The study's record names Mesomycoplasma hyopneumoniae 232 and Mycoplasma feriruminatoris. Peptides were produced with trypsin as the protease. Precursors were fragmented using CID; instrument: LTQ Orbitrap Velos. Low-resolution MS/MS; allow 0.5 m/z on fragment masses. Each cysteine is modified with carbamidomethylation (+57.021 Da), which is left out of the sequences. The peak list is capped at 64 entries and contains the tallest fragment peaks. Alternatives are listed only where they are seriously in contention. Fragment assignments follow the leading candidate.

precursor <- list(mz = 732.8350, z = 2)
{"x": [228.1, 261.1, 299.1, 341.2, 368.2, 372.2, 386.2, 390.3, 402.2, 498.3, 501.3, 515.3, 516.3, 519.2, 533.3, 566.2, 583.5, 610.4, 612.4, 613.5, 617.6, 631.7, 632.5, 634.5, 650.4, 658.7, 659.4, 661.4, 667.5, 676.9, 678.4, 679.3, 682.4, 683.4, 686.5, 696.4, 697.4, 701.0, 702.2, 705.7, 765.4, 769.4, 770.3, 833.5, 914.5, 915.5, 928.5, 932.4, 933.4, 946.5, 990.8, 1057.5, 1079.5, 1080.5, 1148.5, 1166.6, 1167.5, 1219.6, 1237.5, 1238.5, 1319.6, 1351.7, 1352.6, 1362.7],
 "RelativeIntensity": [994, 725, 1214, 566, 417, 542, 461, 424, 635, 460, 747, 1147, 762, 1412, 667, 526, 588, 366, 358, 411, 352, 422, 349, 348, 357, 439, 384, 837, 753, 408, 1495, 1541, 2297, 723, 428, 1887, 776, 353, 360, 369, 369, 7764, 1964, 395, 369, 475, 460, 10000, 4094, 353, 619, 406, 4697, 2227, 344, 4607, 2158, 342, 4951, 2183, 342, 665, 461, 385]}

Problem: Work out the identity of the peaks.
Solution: y2 +NK = 261.1 | y3 +E = 390.3 | y4 +E = 519.2 | y5 +Y = 682.4 | y6 +S = 769.4 | y7 +Y = 932.4 | y8 +F = 1079.5 | y9 +S = 1166.6 | y10 +A = 1237.5 | y11 +N = 1351.7 | b2 +IN = 228.1 | b3 +A = 299.1 | b4 +S = 386.2 | b5 +F = 533.3 | b6 +Y = 696.4 | b8 +SY = 946.5 | y3-H2O = 372.2 | y4-H2O = 501.3 | y7-H2O = 914.5 | y7-NH3 = 915.5 | y9-H2O = 1148.5 | y10-H2O = 1219.6 | b4-H2O = 368.2 | b5-H2O = 515.3 | b6-H2O = 678.4 | b6-NH3 = 679.3 | b7-H2O = 765.4 | b8-H2O = 928.5 | b9-H2O = 1057.5 | y5 isotope = 683.4 | b6 isotope = 697.4 | y6 isotope = 770.3 | y7 isotope = 933.4 | y8 isotope = 1080.5 | y9 isotope = 1167.5 | y10 isotope = 1238.5 | y11 isotope = 1352.6

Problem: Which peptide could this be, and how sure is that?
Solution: INASFYSYEENK
Reliability: 99%

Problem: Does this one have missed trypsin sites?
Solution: No site was missed.

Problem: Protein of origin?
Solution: Uncharacterized protein (mhp279, Q601C3, Mesomycoplasma hyopneumoniae), residues 529 to 540.

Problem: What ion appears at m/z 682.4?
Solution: The peak at m/z 682.4 is y5: the last 5 residues (YEENK), charge 1+.

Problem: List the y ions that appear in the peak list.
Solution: y2, y3, y4, y5, y6, y7, y8, y9, y10 and y11.